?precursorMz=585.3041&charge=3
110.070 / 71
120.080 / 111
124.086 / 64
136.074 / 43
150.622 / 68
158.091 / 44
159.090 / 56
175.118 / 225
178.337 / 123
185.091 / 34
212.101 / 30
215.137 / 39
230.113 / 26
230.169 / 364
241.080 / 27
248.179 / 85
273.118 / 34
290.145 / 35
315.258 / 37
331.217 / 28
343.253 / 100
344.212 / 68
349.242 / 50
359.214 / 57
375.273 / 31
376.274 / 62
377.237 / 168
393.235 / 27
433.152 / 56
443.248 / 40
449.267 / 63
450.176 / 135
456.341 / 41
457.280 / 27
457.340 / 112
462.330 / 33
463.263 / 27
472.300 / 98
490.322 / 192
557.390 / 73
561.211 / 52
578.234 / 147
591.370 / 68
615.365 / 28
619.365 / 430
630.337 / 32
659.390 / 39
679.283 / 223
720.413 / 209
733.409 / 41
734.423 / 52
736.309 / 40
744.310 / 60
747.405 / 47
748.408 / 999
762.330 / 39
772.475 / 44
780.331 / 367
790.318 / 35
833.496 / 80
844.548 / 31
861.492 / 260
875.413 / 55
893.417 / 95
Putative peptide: [+229.1629]-FLEELLTTQC[+57.0215]DR (99%)
Modified residues: a TMT 6/10/11-plex tag on the N-terminus and carbamidomethylation on C10
Calculated monoisotopic mass: 1752.8919 Da
Mass error: -0.8 ppm
Bond coverage: 11 of 11
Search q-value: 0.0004
From protein: Myosin regulatory light chain 11 (MYL11, Q96A32)
Location: 119-130
Taxon: Homo sapiens
Order not shown by the fragments: none
Peak assignments:
* 175.118 = y1+
* 290.145 = y2+
* 450.176 = y3+
* 578.234 = y4+
* 679.283 = y5+
* 780.331 = y6+
* 893.417 = y7+
* 377.237 = b1+
* 490.322 = b2+
* 619.365 = b3+
* 748.408 = b4+
* 861.492 = b5+
* 158.091 = y1-NH3+
* 273.118 = y2-NH3+
* 433.152 = y3-NH3+
* 561.211 = y4-NH3+
* 349.242 = a1+
* 462.330 = a2+
* 591.370 = a3+
* 720.413 = a4+
* 833.496 = a5+
* 212.101 = internal TQ-H2O
* 215.137 = internal LT
* 230.113 = internal TQ
* 120.080 = imm. F
* 230.169 = cleaved tag

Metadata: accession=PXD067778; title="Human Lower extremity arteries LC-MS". Species of origin: Homo sapiens. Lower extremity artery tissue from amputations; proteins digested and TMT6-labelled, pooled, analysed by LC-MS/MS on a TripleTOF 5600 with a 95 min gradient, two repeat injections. Sample details: material: lower extremity artery. Protein cleavage by trypsin. Instrument and fragmentation method: TripleTOF 5600, HCD.